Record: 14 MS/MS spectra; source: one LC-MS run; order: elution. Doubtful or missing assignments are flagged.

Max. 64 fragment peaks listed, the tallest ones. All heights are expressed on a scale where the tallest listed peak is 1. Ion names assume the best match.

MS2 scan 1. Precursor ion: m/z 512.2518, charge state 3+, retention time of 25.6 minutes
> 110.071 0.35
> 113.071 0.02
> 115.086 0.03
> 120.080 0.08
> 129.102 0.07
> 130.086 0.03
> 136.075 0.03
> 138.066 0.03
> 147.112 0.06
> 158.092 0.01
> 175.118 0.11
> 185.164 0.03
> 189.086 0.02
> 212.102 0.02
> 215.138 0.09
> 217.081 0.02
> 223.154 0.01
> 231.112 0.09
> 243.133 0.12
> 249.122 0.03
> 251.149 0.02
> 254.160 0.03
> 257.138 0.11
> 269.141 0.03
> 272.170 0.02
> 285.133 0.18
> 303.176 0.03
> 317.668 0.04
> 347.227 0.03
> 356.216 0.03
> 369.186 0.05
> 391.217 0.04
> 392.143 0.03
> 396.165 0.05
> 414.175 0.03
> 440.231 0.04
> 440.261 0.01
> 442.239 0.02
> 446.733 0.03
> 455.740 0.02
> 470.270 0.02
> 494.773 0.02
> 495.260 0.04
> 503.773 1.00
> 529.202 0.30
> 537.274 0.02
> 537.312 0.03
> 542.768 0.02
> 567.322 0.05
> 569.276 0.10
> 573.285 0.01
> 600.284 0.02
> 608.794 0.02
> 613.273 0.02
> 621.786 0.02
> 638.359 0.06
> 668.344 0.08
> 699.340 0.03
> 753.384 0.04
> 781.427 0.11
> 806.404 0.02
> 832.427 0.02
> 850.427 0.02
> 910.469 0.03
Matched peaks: none
Peptide: unassigned

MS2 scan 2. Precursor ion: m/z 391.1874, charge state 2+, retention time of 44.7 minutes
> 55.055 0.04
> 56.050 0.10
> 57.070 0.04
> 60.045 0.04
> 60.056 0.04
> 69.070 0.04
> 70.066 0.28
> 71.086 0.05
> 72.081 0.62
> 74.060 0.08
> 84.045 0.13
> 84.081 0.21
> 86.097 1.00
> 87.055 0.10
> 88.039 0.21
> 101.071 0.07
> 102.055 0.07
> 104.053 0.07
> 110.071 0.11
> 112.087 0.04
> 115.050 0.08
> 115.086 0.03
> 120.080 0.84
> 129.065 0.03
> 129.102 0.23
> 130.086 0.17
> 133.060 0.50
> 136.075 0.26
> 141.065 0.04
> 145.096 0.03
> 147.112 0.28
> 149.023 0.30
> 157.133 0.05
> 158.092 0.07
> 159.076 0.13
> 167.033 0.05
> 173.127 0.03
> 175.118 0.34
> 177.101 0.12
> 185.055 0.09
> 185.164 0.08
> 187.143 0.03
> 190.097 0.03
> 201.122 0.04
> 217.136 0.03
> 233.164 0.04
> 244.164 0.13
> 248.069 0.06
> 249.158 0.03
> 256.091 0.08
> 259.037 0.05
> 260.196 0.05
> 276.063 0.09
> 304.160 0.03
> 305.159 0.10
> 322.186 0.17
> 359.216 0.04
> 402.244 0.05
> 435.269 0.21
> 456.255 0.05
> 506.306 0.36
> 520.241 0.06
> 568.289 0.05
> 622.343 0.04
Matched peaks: none
Peptide: no peptide assigned

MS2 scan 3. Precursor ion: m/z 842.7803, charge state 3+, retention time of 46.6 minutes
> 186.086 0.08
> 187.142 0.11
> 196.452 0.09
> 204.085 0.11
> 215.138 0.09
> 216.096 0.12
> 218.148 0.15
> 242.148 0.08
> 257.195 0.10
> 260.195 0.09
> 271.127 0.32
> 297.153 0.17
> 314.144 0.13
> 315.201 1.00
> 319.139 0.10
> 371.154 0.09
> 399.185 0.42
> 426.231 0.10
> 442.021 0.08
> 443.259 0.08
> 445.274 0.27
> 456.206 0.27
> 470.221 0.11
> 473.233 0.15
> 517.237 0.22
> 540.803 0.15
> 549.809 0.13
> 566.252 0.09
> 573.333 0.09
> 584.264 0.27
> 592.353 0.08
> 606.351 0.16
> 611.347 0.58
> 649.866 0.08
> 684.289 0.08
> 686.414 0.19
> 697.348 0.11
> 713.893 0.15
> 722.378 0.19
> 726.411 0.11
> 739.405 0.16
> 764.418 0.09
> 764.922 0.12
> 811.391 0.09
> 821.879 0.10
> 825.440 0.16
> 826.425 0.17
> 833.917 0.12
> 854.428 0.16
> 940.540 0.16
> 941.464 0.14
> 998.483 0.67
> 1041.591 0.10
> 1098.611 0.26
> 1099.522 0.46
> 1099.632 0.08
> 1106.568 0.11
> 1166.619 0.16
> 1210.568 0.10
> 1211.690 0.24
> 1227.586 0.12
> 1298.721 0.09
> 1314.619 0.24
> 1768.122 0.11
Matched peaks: none
Peptide: none found

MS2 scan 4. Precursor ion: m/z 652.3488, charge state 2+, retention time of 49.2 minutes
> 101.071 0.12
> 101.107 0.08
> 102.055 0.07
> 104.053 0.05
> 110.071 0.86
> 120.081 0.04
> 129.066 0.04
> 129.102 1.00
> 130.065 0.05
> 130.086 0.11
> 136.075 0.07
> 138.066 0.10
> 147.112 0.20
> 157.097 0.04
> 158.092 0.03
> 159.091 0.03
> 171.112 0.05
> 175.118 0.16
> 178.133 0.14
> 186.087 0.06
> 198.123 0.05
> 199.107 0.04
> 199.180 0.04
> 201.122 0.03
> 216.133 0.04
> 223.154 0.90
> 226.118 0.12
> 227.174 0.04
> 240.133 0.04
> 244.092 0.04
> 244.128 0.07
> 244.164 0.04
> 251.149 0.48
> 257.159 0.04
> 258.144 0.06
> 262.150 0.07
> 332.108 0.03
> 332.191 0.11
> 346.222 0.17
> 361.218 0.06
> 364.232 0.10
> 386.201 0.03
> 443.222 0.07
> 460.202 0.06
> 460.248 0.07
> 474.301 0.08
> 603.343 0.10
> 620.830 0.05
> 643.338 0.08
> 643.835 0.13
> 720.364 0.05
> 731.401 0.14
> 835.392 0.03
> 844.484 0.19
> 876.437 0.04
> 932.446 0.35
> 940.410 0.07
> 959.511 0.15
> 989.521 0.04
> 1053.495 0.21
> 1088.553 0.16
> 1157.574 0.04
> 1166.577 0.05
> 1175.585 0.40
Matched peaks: none
Peptide: unidentified

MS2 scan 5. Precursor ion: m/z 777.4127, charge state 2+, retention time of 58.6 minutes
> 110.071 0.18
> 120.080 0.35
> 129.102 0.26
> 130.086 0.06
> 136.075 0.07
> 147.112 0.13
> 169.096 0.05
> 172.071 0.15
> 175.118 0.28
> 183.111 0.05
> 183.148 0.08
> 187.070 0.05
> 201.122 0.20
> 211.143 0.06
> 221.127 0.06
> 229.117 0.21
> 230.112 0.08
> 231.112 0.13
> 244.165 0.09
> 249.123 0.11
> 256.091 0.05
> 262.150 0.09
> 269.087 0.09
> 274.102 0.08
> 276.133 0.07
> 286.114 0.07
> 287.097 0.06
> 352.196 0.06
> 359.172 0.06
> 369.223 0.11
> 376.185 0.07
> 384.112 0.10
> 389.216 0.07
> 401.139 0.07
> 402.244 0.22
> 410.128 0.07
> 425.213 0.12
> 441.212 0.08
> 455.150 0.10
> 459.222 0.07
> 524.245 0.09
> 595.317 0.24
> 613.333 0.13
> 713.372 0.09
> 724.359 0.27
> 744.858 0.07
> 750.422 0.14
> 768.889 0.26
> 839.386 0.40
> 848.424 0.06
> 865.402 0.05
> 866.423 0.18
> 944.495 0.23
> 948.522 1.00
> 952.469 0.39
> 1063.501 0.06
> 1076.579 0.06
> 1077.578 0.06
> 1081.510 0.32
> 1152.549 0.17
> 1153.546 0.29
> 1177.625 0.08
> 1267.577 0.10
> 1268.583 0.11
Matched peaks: none
Peptide: no confident match
Seems to contain ions of: NGNDAEIDEGLYSR [z=2] - b2 172.071, y1 175.118, y2 262.150, b3 286.114, b4 401.139, y3 425.213, y5 595.317, y6 724.359, y7 839.386, y8 952.469, y9 1081.510, y10 1152.549, y11 1267.577

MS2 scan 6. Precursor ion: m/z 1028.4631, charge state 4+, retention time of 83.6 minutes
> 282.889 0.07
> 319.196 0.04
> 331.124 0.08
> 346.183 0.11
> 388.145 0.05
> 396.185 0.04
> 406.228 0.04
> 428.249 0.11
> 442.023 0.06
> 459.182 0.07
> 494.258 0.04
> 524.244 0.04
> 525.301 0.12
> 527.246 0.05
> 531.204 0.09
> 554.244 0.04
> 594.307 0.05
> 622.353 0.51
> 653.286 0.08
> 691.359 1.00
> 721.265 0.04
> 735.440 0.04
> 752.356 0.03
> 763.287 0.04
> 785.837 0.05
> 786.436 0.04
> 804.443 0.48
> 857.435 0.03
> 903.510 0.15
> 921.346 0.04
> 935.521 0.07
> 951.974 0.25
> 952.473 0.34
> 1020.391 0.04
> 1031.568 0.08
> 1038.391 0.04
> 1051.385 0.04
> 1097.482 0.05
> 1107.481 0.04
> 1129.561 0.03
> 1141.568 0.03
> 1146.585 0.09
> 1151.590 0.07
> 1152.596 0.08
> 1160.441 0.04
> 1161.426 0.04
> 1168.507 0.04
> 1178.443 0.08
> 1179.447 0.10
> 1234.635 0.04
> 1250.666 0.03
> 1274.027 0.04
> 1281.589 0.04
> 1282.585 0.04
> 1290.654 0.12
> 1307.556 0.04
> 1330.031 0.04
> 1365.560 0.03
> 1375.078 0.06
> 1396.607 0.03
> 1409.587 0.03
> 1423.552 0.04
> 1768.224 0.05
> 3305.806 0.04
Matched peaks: none
Peptide: no reliable match

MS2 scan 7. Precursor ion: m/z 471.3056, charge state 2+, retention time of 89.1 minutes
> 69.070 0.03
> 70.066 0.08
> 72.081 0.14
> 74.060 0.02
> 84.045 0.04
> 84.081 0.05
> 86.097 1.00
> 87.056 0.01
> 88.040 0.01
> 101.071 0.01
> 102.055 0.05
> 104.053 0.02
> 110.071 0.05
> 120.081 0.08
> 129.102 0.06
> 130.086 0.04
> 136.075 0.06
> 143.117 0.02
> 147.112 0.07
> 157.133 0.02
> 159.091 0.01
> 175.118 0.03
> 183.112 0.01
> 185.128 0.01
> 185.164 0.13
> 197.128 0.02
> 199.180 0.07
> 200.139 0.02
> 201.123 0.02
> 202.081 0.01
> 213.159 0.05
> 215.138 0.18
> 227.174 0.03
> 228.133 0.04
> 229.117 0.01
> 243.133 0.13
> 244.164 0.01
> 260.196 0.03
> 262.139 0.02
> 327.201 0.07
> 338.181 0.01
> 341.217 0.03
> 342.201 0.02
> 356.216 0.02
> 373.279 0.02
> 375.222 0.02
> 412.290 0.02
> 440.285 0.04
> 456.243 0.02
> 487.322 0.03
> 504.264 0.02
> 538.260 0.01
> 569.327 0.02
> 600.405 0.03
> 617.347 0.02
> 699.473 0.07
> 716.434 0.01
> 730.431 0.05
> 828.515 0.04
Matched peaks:
y1 147.112
y2 260.196
y3 373.279
y4 487.322
y4^2 244.164
y5 600.405
y6 699.473
y7 828.515
b2 243.133
b3 342.201
b5 569.327
y1-18 129.102
y1-17 130.086
a2 215.138
VI-28 internal 185.164
II-28 internal 199.180
IN-28 internal 200.139
EV-28 internal 201.123
VI internal 213.159
II internal 227.174
IN internal 228.133
EV internal 229.117
VIN internal 327.201
INI internal 341.217
VINI internal 440.285
EVIN internal 456.243
Imm-V 72.081
Imm-E-18 84.045
Imm-K-17 84.081
Imm-L/I 86.097
Imm-N 87.056
Imm-E 102.055
Peptide: IEVINIIK (90%)

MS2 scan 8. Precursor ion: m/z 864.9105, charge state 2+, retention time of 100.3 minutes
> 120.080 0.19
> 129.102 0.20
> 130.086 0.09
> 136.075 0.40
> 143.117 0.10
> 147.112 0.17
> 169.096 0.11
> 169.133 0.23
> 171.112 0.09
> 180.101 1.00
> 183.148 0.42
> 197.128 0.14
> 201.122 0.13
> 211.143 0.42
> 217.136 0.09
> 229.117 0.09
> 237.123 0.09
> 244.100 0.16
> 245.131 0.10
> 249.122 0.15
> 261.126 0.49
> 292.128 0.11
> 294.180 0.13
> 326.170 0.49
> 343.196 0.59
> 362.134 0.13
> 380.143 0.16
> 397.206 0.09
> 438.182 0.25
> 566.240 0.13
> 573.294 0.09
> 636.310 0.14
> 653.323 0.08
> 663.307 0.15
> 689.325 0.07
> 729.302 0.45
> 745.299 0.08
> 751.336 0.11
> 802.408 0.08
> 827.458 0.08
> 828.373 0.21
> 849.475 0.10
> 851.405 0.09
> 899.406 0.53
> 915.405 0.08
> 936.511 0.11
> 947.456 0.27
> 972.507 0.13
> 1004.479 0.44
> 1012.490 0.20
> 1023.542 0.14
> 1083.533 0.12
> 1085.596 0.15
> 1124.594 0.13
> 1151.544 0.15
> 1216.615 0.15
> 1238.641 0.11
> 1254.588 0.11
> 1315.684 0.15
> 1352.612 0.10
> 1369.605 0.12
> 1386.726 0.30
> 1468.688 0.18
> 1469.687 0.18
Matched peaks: none
Peptide: no reliable match
Seems to contain ions of: EFTSNFGPVDC(cam)LSTR [z=2] - y5 636.310, y6 751.336, y8 947.456, y9 1004.479, y10 1151.544

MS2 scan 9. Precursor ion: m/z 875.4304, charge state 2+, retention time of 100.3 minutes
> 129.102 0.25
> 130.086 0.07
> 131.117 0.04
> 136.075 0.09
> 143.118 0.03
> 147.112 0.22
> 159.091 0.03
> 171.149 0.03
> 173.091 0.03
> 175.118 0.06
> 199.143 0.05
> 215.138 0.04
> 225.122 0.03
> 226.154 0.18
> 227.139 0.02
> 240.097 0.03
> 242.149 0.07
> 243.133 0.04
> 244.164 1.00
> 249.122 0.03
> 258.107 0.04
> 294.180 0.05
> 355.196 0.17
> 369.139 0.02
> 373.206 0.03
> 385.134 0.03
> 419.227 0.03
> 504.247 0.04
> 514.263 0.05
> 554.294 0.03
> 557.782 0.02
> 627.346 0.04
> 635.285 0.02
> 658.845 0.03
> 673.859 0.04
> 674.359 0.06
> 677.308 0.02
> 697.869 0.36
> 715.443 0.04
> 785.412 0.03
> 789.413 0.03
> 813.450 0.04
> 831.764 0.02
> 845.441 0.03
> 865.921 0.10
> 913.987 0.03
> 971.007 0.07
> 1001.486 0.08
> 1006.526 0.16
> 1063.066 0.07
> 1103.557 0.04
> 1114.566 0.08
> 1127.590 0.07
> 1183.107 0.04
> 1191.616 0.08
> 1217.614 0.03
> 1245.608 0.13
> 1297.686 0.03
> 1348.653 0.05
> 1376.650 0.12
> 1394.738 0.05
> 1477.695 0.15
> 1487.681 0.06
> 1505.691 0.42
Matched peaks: none
Peptide: no confident match

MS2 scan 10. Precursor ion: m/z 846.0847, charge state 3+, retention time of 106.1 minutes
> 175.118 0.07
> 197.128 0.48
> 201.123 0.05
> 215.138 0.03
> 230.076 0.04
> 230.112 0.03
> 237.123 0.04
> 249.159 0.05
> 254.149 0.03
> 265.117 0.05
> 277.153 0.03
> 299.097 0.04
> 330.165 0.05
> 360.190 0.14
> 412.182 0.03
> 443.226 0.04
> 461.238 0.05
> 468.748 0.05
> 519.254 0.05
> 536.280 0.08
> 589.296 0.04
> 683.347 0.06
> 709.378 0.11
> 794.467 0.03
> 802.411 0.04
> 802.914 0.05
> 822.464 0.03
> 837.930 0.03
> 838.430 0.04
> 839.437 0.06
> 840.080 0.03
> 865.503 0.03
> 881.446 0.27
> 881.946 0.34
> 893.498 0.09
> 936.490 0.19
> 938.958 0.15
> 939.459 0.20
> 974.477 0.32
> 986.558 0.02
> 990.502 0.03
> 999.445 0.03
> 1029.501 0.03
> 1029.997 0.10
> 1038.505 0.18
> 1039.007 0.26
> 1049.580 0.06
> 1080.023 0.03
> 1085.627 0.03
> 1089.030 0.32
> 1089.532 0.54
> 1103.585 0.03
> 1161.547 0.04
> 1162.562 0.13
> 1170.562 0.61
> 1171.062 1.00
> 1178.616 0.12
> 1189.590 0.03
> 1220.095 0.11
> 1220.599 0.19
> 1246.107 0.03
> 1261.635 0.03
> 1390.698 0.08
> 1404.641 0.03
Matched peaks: none
Peptide: unidentified

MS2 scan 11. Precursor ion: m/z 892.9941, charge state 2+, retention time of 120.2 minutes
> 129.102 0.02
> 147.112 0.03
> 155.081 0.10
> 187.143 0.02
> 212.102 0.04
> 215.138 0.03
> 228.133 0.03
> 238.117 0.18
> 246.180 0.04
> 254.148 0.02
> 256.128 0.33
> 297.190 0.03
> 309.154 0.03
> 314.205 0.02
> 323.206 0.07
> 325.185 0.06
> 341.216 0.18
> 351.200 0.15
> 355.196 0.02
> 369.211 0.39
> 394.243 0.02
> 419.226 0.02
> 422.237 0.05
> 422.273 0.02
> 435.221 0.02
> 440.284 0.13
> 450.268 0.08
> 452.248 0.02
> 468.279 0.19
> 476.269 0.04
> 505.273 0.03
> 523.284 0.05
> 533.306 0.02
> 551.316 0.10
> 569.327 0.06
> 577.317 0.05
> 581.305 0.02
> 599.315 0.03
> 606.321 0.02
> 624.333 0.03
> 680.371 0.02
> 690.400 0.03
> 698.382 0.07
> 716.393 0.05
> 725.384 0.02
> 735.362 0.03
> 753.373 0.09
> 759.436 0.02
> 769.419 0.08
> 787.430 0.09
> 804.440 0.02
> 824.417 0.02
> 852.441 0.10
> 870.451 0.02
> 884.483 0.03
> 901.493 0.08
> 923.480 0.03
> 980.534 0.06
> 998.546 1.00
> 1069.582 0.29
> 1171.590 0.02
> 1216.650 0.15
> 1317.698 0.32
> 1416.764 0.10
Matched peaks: none
Peptide: none found

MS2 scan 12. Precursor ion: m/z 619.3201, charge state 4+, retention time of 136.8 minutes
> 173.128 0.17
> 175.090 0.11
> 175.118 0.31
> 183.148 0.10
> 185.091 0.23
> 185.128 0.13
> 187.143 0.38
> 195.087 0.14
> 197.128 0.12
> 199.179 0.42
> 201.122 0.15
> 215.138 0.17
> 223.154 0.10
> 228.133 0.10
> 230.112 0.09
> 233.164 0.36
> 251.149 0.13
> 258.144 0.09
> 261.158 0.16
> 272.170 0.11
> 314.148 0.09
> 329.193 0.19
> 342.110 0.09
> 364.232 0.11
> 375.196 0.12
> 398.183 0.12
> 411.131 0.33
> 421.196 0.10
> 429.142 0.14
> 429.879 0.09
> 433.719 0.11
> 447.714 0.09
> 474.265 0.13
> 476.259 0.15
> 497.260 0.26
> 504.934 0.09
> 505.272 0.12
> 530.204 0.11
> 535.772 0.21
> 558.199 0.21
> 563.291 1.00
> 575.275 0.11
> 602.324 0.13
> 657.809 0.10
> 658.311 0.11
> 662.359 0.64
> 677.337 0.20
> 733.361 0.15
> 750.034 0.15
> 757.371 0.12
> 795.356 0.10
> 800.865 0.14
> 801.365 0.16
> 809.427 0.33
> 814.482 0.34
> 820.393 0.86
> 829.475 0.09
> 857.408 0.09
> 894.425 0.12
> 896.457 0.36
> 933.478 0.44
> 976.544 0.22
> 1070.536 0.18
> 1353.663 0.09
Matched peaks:
y1 175.118
y3 375.196
y4 474.265
y5 602.324
y6 733.361
y7 820.393
y8 933.478
y9 1070.536
y9^2 535.772
y11 1353.663
y11^2 677.337
b3 364.232
a2 199.179
PWH internal 421.196
Peptide: LIHGLKDEDVPWHISMQVAER as its M+1 isotope (90%)

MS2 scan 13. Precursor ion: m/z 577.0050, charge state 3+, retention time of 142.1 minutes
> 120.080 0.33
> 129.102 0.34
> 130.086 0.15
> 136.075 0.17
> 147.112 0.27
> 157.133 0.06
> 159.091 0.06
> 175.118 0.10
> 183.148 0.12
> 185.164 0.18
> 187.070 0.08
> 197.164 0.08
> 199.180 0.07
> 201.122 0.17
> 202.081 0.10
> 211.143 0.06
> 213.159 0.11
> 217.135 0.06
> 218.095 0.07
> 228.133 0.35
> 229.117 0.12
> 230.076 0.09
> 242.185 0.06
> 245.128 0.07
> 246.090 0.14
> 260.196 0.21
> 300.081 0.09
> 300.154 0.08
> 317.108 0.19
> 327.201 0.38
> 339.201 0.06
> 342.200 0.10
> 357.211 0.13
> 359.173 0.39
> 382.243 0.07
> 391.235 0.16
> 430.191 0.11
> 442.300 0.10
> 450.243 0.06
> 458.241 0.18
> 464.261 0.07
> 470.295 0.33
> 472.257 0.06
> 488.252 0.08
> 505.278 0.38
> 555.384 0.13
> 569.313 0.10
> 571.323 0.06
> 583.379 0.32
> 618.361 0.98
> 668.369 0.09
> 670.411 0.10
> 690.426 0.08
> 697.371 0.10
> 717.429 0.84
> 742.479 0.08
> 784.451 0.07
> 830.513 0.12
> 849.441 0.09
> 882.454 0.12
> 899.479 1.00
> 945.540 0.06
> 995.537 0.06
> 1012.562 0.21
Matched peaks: none
Peptide: not identified

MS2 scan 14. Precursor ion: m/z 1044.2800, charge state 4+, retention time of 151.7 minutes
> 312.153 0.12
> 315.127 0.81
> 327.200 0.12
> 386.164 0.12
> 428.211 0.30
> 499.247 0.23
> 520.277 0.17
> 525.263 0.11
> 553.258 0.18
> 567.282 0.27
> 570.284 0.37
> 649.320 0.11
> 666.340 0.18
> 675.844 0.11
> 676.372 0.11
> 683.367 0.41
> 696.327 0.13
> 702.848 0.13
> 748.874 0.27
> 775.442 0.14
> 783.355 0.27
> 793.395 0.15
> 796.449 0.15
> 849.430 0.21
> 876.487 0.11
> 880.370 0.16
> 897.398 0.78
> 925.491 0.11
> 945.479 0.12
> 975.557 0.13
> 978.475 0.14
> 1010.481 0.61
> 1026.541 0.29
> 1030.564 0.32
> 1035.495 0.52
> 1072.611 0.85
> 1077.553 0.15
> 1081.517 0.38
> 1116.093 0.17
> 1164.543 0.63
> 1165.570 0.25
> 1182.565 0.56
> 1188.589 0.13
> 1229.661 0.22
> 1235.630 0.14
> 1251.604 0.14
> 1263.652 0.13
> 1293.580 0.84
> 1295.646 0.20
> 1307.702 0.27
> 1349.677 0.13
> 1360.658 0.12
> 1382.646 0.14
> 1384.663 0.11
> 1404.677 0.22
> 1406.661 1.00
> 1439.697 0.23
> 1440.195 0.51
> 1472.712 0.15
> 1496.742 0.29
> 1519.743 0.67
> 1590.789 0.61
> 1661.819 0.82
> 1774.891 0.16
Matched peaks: none
Peptide: unidentified

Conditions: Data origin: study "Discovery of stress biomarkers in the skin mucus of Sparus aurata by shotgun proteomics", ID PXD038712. Organism(s): Sparus aurata. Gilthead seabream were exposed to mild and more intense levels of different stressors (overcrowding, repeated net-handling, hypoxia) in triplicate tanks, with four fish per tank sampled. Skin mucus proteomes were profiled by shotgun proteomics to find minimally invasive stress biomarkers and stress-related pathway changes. Sample conditions: material: skin mucus; treatment: hypoxia. The enzyme used for digestion was trypsin. Data were collected on Q Exactive.